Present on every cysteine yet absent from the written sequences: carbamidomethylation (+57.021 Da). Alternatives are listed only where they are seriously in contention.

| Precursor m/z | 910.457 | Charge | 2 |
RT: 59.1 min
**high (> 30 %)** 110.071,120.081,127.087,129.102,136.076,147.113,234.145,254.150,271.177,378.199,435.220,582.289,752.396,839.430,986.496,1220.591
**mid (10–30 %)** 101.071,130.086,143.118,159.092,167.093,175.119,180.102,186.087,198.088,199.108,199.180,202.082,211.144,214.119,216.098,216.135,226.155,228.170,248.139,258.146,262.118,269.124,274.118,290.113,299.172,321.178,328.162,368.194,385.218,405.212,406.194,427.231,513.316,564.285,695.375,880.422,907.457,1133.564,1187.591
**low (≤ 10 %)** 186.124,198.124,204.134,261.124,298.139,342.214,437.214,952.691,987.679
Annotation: 101.071 (imm Q); 120.081 (imm F); 129.102 (y1-H2O); 130.086 (y1-NH3); 147.113 (y1); 198.088 (int SQ-H2O); 202.082 (int NS); 216.098 (int SQ); 216.135 (y2-H2O); 234.145 (y2); 254.150 (b2-NH3); 258.146 (int SGL); 262.118 (int FGG); 271.177 (b2); 321.178 (y3); 368.194 (b3-NH3); 378.199 (y4); 385.218 (b3); 405.212 (int FSGL); 435.220 (y5); 582.289 (y6); 695.375 (y7); 752.396 (y8); 839.430 (y9); 986.496 (y10); 1133.564 (y11); 1220.591 (y12)
ID: (+43.01)-VKNSQSFFSGLFGGSSK (0.99)
Mods: carbamylation on the N-terminus; Monoisotopic mass: 1818.8901 Da; Intensity explained: 60%; Cleavages seen: 14 of 16; Source protein: Alpha-soluble NSF attachment protein (NAPA, P54920); Residues: 21-37; Species: Homo sapiens; Observed mass: 1818.899 Da; Order taken from the database: V1-K2, S4-Q5

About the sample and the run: Sample organism: Homo sapiens. The sample: clinical group: histologically normal; time: adult; material: CD4+ T cells; extract: SDS-PAGE gel protein fractionation; method: gel fractionation, LTQ Orbitrap Velos; fraction: 20. The protein sample was treated with trypsin for digestion. Fragmentation type: HCD.